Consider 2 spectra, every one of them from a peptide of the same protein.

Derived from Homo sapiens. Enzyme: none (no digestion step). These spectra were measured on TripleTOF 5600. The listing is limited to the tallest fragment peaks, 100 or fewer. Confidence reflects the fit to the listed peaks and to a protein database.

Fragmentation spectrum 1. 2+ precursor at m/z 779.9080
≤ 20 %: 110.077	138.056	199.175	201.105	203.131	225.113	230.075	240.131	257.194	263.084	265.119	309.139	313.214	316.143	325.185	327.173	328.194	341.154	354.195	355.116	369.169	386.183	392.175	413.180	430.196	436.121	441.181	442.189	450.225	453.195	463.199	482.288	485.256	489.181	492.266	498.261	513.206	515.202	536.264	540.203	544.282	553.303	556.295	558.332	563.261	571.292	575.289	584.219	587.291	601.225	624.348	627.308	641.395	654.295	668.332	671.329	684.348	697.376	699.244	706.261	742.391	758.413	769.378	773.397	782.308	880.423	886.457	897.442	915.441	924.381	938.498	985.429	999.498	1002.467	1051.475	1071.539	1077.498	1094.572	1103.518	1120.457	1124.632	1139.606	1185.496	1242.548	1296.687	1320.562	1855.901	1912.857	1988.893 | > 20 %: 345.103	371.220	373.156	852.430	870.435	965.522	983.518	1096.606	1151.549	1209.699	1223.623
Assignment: GPAKGAADTTIILSDE (prob. 99%)
Fragment annotation: 983.52 (b(11)); 1096.61 (b(12)); 852.43 (b(10)-H2O); 965.52 (b(11)-H2O); 1209.70 (b(13)); 870.44 (b(10)); 316.14 (LSD internal); 553.30 (b(7)); 482.29 (b(6)); 263.08 (y(2)); 1296.69 (b(14)); 463.20 (y(4)); 1077.50 (y(10)); 769.38 (b(9)); 742.39 (y(15)-H2O^2); 492.27 (b(11)^2); 697.38 (b(15)-H2O^2); 668.33 (b(8)); 536.26 (b(7)-NH3); 328.19 (AKGA internal)

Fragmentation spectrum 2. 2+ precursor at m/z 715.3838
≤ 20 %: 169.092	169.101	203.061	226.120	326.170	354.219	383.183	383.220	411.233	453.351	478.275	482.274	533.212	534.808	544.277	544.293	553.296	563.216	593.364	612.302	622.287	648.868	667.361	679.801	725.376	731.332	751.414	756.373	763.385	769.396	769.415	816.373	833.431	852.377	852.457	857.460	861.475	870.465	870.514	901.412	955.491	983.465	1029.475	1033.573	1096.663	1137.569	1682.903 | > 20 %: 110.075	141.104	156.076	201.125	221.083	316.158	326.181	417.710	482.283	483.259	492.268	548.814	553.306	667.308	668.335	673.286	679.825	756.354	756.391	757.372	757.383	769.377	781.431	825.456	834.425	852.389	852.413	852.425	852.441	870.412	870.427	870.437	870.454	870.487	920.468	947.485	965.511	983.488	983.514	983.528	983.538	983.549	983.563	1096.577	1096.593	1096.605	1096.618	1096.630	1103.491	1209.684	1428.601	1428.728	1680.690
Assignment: GPAKGAADTTIILSD (prob. 99%)
Fragment annotation: 983.51 (b(11)); 852.43 (b(10)-H2O); 870.43 (b(10)); 1209.68 (b(13)); 668.34 (b(8)); 1096.61 (b(12)); 492.27 (b(11)^2); 221.08 (y(2)); 769.38 (b(9)); 965.51 (b(11)-H2O); 483.26 (b(11)-H2O^2); 548.81 (b(12)^2); 553.31 (b(7)); 316.16 (y(3)-H2O); 226.12 (b(3)); 482.27 (b(6)); 411.23 (b(5)); 203.06 (y(2)-H2O); 354.22 (b(4)); 648.87 (b(14)^2); 326.17 (b(8)-NH3^2)

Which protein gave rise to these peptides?
Peroxisomal multifunctional enzyme type 2 (HSD17B4, P51659).

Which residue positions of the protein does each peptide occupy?
GPAKGAADTTIILSD (678-692), GPAKGAADTTIILSDE (678-693).

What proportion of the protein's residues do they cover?
Of 736 residues, they cover 16 (2%).